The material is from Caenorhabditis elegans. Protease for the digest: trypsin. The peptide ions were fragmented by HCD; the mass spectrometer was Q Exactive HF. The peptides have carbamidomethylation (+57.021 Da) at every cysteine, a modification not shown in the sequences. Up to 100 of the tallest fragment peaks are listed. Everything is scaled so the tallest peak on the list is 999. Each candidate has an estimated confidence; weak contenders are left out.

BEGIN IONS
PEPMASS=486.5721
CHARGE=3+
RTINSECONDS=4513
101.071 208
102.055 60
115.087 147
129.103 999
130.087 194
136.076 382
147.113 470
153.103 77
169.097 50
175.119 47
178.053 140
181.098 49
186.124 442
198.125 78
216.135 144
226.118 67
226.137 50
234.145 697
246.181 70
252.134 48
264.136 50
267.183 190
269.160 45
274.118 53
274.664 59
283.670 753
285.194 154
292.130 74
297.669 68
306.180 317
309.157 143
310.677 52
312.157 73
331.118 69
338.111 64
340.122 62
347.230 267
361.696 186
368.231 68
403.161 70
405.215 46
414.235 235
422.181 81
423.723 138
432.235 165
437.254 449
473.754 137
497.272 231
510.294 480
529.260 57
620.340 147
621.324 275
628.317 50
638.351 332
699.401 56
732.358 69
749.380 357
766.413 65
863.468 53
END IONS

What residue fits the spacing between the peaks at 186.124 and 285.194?
The peaks are 99.070 apart, matching valine (V) with residue mass 99.068.

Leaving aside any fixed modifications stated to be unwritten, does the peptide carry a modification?
Yes. Present: phosphorylation on T5.

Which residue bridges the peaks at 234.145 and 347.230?
The separation is 113.085, consistent with leucine or isoleucine (L/I) at residue mass 113.084.

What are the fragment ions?
y1 +K (147.113); y2 +S (234.145); y3 +L (347.230); y4 +Y (510.294); y5 +Q (638.351); y6 +Q (766.413); y7 +P (863.468); y7(2+) (432.235); b2 +GK (186.124); b3 +V (285.194); b4 +E (414.235); y1-H2O (129.103); y1-NH3 (130.087); y2-H2O (216.135); y5-H2O (620.340); y5-NH3 (621.324); y5-H2O(2+) (310.677); y6-NH3 (749.380); y7-NH3(2+) (423.723); y8-H3PO4(2+) (473.754); b2-NH3 (169.097); b3-H2O (267.183); b5-H3PO4 (497.272); b6-H3PO4(2+) (297.669); b7-H3PO4(2+) (361.696); internal-PQ-CO (198.125); internal-PQ (226.118); internal-QY-CO (264.136); internal-QY (292.130); internal-QYL (405.215); imm(Q) (101.071); imm(E) (102.055); imm(Y) (136.076)

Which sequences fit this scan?
GKVET[Phospho]PQQYLSK
Confidence: firm, 99%

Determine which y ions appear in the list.
y1, y2, y3, y4, y5, y6 and y7.

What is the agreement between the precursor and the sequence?
Taking 486.5727 as the calculated m/z, the error equals -1.3 ppm.

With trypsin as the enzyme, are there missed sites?
1 found, after K2.